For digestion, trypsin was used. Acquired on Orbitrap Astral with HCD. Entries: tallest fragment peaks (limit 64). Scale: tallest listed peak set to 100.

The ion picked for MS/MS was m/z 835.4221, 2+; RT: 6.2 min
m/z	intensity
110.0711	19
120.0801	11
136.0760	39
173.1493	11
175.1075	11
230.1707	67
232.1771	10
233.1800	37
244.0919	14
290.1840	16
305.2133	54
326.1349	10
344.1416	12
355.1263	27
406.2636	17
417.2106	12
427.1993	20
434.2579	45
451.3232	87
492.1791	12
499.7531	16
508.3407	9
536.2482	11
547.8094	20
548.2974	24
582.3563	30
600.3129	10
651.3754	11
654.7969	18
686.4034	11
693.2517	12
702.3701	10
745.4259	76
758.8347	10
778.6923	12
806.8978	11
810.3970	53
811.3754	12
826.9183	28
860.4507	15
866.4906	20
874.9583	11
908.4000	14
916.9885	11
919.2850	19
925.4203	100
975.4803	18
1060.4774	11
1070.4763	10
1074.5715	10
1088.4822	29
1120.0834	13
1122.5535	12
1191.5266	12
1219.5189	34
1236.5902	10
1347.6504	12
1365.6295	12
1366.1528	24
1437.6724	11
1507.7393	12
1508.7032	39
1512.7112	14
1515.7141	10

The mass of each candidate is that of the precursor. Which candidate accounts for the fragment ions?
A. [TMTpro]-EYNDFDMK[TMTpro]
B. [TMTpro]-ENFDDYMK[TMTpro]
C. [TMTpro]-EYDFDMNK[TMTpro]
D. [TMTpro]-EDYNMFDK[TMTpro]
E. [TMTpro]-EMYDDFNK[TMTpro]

Answer: B
Tally of matched b and y ions: 6 for A, 13 for B, 4 for C, 4 for D and 4 for E.

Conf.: confident, 99%
Peak annotations:
451.3232 → y1
582.3563 → y2
745.4259 → y3
860.4507 → y4
975.4803 → y5
1122.5535 → y6
1236.5902 → y7
434.2579 → b1
548.2974 → b2
810.3970 → b4
925.4203 → b5
1088.4822 → b6
1219.5189 → b7
908.4000 → b5-NH3
1070.4763 → b6-H2O
406.2636 → a1
1191.5266 → a7
826.9183 → parent-NH3^2
120.0801 → imm F
136.0760 → imm Y
305.2133 → cleaved tag